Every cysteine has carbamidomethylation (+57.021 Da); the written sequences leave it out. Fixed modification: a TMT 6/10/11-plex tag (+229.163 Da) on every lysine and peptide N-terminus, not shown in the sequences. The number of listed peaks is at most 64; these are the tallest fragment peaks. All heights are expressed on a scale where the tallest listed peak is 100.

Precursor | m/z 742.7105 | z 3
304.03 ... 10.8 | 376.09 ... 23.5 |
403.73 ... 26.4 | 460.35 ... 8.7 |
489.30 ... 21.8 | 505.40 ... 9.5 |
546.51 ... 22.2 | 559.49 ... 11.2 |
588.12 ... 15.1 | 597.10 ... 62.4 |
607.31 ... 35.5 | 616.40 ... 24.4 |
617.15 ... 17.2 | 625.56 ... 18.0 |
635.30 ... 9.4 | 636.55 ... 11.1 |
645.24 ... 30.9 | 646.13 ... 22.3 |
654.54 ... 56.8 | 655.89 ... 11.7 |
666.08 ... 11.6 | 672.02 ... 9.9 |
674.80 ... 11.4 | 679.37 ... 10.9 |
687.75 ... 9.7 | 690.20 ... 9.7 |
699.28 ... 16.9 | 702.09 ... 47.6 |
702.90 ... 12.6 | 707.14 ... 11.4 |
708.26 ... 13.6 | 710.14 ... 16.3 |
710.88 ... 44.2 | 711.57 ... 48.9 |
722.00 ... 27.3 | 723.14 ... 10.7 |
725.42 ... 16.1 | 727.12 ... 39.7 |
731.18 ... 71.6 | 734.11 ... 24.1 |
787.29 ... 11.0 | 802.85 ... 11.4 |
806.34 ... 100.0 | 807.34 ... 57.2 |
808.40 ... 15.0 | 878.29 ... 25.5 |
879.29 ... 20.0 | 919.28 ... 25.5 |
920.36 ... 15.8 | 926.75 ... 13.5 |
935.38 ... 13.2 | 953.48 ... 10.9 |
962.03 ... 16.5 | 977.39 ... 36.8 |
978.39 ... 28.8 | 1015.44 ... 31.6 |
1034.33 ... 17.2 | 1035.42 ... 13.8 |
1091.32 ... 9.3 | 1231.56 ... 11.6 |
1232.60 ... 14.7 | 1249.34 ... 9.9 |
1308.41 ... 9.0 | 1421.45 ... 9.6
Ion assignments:
y2 +ER 304.03
y6 806.34
y6^2 403.73
y7 +L 919.28
y7^2 460.35
y8 +D 1034.33
y11^2 +VNT 674.80
b3 +YLE 635.30
b5 +DQ 878.29
b6 +V 977.39
b7 +N 1091.32
b8^2 +T 597.10
b9^2 +D 654.54
b10^2 +L 710.88
b14^2 962.03
y13-H2O^2 787.29
b9-H2O^2 645.24
b10-H2O^2 702.09
a3 607.31
y6+i 807.34
y7+i 920.36
b6+i 978.39
y8+i 1035.42
Sequence: YLEDQVNTDLPYEIER (confidence 99%)
PTMs: only the fixed ones
Precursor error: +1.9 ppm
Intensity explained: 49%
Bonds covered: 8 of 15
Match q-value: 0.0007
Organism: Mus musculus
Precursor neutral mass: 2225.110 Da

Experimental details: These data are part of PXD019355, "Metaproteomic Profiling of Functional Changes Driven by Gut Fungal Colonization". organism=Mus musculus. The proteins were cleaved with trypsin. Spectra were recorded on Orbitrap Fusion Lumos using CID fragmentation. MS2 resolution: low (0.5 m/z tolerance).